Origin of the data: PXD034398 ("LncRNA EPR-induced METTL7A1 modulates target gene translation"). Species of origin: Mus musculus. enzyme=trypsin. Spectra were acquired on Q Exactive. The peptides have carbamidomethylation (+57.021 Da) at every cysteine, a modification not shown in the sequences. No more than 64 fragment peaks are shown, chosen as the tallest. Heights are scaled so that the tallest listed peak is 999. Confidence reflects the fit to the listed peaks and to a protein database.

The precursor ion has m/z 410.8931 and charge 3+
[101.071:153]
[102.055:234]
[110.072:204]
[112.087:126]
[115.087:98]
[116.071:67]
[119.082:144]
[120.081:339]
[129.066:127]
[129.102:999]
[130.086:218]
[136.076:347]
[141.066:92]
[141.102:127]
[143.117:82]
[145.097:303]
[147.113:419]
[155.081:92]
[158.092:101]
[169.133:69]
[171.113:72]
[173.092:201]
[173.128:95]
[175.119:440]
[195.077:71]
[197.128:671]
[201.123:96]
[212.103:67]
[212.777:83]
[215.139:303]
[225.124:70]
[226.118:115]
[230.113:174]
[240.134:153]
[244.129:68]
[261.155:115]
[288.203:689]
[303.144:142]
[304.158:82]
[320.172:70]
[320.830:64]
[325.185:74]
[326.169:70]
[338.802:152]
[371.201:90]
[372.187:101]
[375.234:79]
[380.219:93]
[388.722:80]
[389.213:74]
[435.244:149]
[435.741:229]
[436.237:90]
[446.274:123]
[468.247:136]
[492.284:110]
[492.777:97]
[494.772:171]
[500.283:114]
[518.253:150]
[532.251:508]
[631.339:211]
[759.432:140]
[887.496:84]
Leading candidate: ELTQKLEQNK (confidence 99%)
Modifications: none
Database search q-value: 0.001
Protein match: Leucine zipper protein 1 (Luzp1, Q8R4U7)
Residues: 213-222
Species: Mus musculus
Measured neutral mass: 1229.657 Da
Order not shown by the fragments: E1-L2
Assigned peaks: 147.11 y1 | 261.16 y2 | 389.21 y3 | 518.25 y4 | 631.34 y5 | 759.43 y6 | 380.22 y6++ | 887.50 y7 | 494.77 y8++ | 129.10 y1-H2O | 130.09 y1-NH3 | 244.13 y2-NH3 | 371.20 y3-H2O | 372.19 y3-NH3 | 435.24 y7-H2O++ | 435.74 y7-NH3++ | 225.12 b2-H2O | 326.17 b3-H2O | 102.06 a1 | 215.14 a2 | 101.07 imm. Q